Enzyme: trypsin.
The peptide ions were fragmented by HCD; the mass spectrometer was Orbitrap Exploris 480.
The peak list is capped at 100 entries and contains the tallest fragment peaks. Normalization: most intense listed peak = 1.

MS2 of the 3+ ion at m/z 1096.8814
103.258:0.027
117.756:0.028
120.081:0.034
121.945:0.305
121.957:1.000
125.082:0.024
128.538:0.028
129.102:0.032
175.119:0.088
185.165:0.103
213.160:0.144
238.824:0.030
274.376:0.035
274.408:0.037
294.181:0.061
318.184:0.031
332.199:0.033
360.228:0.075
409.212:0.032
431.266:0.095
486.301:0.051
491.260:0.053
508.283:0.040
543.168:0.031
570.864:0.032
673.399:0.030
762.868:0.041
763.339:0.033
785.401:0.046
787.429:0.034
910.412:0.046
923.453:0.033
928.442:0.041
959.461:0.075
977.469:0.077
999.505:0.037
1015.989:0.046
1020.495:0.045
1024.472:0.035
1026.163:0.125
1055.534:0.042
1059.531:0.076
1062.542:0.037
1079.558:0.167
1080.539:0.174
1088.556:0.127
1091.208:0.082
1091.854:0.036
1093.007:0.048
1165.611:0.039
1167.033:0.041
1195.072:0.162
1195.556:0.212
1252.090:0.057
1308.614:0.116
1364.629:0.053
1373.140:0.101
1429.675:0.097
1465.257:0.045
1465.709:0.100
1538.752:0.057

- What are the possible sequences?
    IVFALENLGFHVEASHHEVAEGQHEVDFK (99%)

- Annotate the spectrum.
  1195.072 [y21 2+]; 213.160 [b2]; 1026.163 [y27 3+]; 1308.614 [y23 2+]; 185.165 [a2]; 1373.140 [y24 2+]; 1429.675 [y25 2+]; 431.266 [b4]; 1091.208 [p-NH3 3+]; 360.228 [b3]; 959.461 [y8]; 294.181 [y2]; 1538.752 [y27 2+]; 1364.629 [y24-NH3 2+]; 1093.007 [y19 2+]; 910.412 [y16 2+]; 1015.989 [b18 2+]; 762.868 [y13 2+]; 508.283 [y4]; 1024.472 [y18 2+]; 787.429 [b7]; 120.081 [immonium F]; 332.199 [internal FAL]; 409.212 [y3]; 129.102 [y1-H2O]; 318.184 [internal VFA]; 673.399 [b6]